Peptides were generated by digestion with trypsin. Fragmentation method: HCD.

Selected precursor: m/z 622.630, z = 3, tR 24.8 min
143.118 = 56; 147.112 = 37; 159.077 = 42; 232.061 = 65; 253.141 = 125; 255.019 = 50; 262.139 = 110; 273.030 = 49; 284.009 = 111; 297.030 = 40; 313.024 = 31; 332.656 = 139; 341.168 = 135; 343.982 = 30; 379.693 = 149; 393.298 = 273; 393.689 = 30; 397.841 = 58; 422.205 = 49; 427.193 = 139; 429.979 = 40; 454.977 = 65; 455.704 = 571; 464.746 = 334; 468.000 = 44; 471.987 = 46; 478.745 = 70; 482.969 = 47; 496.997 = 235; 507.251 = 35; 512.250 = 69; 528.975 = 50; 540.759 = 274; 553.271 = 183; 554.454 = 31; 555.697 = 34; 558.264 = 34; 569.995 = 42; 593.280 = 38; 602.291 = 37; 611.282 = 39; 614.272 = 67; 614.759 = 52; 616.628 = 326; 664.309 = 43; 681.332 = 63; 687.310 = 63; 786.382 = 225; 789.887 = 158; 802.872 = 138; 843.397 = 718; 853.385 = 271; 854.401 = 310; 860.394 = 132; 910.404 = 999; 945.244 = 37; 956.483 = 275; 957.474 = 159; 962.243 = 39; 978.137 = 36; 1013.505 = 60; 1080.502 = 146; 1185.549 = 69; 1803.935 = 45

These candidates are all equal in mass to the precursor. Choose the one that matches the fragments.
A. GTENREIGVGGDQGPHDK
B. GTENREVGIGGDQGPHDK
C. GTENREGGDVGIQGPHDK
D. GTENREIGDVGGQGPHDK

Candidate B. Matched b and y ions per candidate: 22 for A, 29 for B, 14 for C and 14 for D.

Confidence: almost certain, 99%
Annotated peaks: {"y_1": 147.11, "b_2": 159.08, "y_2": 262.14, "y_6-NH3^2": 332.66, "y_6^2": 341.17, "b_7^2": 393.69, "b_8^2": 422.21, "y_8^2": 427.19, "y_9^2": 455.70, "b_9^2": 478.75, "b_10^2": 507.25, "y_10^2": 512.25, "y_11^2": 540.76, "y_5": 553.27, "b_5": 558.26, "b_12^2": 593.28, "prec-H2O^3": 616.63, "y_6-NH3": 664.31, "y_6": 681.33, "b_6": 687.31, "b_7": 786.38, "y_15^2": 789.89, "b_16^2": 802.87, "b_8": 843.40, "y_8": 853.39, "y_16^2": 854.40, "b_17^2": 860.39, "y_9": 910.40, "b_9": 956.48, "b_10": 1013.51, "y_11": 1080.50, "b_12": 1185.55}